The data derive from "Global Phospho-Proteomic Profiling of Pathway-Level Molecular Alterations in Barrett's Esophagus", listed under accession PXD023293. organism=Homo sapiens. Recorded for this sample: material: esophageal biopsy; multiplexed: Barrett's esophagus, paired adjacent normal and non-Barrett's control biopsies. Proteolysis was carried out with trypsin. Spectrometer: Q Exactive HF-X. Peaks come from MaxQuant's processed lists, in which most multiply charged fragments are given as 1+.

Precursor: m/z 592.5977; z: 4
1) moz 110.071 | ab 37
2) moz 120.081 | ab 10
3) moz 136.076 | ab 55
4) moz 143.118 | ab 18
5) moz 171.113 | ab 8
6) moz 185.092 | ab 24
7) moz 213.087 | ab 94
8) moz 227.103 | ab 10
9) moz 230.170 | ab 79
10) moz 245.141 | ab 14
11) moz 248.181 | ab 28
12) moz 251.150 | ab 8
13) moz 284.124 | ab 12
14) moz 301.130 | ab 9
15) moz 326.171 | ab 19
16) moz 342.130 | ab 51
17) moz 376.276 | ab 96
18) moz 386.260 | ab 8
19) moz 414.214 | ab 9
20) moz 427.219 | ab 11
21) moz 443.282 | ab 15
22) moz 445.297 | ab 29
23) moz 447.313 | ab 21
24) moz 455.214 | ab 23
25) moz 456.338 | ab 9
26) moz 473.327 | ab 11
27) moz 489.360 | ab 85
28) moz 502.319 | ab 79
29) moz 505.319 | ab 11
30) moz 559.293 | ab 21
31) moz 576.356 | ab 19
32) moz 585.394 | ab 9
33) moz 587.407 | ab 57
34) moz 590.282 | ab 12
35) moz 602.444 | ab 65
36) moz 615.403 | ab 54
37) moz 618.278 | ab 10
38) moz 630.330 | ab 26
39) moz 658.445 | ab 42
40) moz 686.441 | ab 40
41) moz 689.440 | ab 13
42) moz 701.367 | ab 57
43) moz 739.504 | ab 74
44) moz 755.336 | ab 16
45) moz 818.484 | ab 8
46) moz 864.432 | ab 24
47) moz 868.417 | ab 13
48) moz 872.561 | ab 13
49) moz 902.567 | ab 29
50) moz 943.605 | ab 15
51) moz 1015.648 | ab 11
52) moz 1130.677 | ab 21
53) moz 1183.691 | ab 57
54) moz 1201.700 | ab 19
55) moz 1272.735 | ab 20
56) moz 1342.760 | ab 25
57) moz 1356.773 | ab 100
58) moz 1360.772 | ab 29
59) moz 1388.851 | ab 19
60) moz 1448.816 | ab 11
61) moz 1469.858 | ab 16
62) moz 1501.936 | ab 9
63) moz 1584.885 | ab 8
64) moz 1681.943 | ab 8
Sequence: SK[TMT6plex]GLAPDLPEDLYHLIK[TMT6plex]
Probability correct: 0.99
Alternatives: none
Mods: a TMT 6/10/11-plex tag on K2 and a TMT 6/10/11-plex tag on K17 | Calculated mass: 2366.3615 Da | Error: +0.1 ppm | Intensity explained: 70% | Backbone bonds with an ion: 14 of 16 | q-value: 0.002 | Stretches of unproven order: S1-K2, P9-E10
Peak identities:
376.276  y1
489.360  y2
602.444  y3
739.504  y4
902.567  y5
1015.648  y6
1130.677  y7
1356.773  y9
1469.858  y10
1584.885  y11
1681.943  y12
445.297  b2
502.319  b3
615.403  b4
686.441  b5
587.407  a4
658.445  a5
143.118  int(GL-CO)
171.113  int(GL)
185.092  int(PD-CO)
213.087  int(PD)
227.103  int(PE)
251.150  int(HL)
284.124  int(APD)
301.130  int(YH)
326.171  int(PDL)
342.130  int(PED)
414.214  int(LYH)
455.214  int(DLPE)
618.278  int(PEDLY)
755.336  int(PEDLYH)
110.071  H immonium
136.076  Y immonium
230.170  whole tag